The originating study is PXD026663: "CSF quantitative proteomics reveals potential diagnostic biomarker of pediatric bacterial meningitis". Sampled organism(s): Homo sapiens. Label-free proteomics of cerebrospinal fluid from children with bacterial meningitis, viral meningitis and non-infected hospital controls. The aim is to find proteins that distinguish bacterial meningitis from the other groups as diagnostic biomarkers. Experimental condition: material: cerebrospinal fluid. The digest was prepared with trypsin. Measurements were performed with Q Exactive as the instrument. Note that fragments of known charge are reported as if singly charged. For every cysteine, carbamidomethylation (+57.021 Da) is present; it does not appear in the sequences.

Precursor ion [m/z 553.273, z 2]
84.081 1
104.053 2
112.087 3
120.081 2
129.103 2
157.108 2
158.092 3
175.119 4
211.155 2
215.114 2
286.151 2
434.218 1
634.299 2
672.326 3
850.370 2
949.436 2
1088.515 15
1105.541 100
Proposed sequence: RVSEAEMAGR (almost certain)
Modified residues: none | Molecular formula: C43H76N16O16S | Monoisotopic mass: 1104.5346 Da | Intensity explained: 85% | Cleavages seen: 5 of 9 | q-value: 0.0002 | Source protein: Fibulin-2 (FBLN2, P98095) | Protein positions: 576-585 | Protein's organism: Homo sapiens | Measured neutral mass: 1104.531 Da | Order not fixed by the main ion series: S3-E4, A5-E6, M7-G9
Peaks accounted for:
84.081 1 ?
104.053 2 M immonium
112.087 3 R-NH3 immonium
120.081 2 ?
129.103 2 ?
157.108 2 y1-H2O
158.092 3 y1-NH3
175.119 4 y1
211.155 2 ?
215.114 2 y2-NH3
286.151 2 y3-NH3
434.218 1 y4
634.299 2 y6
672.326 3 b6
850.370 2 y8
949.436 2 y9
1088.515 15 ?
1105.541 100 precursor